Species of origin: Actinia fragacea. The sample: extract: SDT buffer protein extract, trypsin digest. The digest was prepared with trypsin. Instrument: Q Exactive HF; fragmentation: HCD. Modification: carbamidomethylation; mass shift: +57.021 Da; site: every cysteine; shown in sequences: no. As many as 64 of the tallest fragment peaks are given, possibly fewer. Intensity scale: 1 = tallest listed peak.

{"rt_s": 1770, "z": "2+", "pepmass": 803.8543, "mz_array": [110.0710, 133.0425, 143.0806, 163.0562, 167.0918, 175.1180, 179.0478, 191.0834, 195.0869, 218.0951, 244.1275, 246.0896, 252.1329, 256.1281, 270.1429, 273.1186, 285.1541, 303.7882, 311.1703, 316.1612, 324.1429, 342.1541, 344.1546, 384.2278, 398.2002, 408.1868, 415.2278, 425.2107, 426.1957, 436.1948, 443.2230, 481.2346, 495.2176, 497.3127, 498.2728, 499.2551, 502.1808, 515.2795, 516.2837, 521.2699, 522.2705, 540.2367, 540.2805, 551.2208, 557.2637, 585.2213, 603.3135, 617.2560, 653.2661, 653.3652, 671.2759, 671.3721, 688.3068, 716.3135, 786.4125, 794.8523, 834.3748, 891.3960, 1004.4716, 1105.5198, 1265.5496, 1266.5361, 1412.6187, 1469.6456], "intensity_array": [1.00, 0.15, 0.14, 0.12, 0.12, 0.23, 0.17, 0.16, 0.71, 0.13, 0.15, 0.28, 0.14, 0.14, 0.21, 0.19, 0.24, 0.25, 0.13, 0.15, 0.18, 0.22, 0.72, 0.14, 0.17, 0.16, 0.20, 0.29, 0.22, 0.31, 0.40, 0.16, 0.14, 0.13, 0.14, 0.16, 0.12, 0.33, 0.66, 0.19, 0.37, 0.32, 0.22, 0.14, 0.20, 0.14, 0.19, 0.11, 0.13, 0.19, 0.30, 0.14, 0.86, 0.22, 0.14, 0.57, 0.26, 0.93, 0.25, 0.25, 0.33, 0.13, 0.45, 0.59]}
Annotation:
- 175.1180: y1
- 436.1948: y3
- 551.2208: y4
- 834.3748: y7
- 891.3960: y8
- 1004.4716: y9
- 1105.5198: y10
- 1265.5496: y11
- 1412.6187: y12
- 1469.6456: y13
- 195.0869: b2
- 342.1541: b3
- 502.1808: b4
- 716.3135: b6
- 324.1429: b3-H2O
- 585.2213: b5-H2O
- 167.0918: a2
- 794.8523: precursor-H2O++
- 110.0710: immonium H
- 133.0425: immonium C(cam)
Ranked matches:
1. HGFCTLGPSVDCTR	firm, 99%
Mods: only the fixed ones
Elemental formula: C66H103N21O22S2
Calculated mass: 1605.7028 Da
Explained intensity: 41%
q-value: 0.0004
Order not shown by the fragments: P8-V10, C12-T13